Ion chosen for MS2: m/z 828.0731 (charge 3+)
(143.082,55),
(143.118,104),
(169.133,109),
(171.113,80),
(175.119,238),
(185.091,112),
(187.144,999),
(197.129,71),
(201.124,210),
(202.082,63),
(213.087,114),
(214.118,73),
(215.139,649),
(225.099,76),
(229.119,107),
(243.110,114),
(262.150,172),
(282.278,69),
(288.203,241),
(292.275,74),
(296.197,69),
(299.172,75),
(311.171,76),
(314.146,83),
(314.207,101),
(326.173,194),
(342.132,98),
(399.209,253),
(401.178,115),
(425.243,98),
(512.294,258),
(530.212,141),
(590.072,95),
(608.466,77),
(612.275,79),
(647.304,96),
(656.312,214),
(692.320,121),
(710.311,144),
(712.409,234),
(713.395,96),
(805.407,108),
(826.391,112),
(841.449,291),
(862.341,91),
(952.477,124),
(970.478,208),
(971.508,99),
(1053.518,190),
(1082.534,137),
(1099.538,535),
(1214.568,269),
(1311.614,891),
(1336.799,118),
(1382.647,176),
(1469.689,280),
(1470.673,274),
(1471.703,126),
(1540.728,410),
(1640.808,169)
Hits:
1) TLVESNQAVASAPDEEESILHSR, 0.99
Chemical formula: C103H168N30O41; Theoretical neutral mass: 2481.1983 Da; Precursor mass error: -0.3 ppm; Share of listed intensity explained: 71%; Bonds covered: 14 of 22; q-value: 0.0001; Protein: Ribosomal RNA-processing protein 12 (MMYC01_201409, A0A175WE88); Precursor neutral mass: 2481.197 Da
Marked peaks:
- y_1, 175.12
- y_2, 262.15
- y_3, 399.21
- y_4, 512.29
- y_6, 712.41
- y_7, 841.45
- y_9, 1099.54
- y_10, 1214.57
- y_11, 1311.61
- y_11^2+, 656.31
- y_12, 1382.65
- y_13, 1469.69
- y_14, 1540.73
- b_2, 215.14
- b_3, 314.21
- y_8-H2O, 952.48
- y_11-H2O^2+, 647.30
- b_2-H2O, 197.13
- b_3-H2O, 296.20
- b_4-H2O, 425.24
- b_8-NH3, 826.39
- a_2, 187.14
- internal AV-CO, 143.12
- internal AV, 171.11
- internal PD-CO, 185.09
- internal SI, 201.12
- internal SN, 202.08
- internal PD, 213.09
- internal HS, 225.10
- internal VE, 229.12
- internal NQ, 243.11
- internal QAV, 299.17
- internal NQA, 314.15
- internal PDE, 342.13
- internal SNQA, 401.18

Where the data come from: The origin of the sample is Madurella mycetomatis. Mycelia grown 7 days in iron-deplete medium, ground in liquid nitrogen, SDS lysis, FASP tryptic digest; 250 ng peptides on Dionex RSLCnano with Q Exactive, 2 h 13 min gradient, Top15 DDA; Proteome Discoverer search. Sample conditions: strain: MM55; material: mycelia; treatment: iron limitation; time: 7 days; medium: iron-deplete yeast nitrogen base with glucose and glutamine, pH 6.5; extract: SDS lysate, FASP tryptic digest. Proteolysis: trypsin. These are HCD spectra acquired on Q Exactive.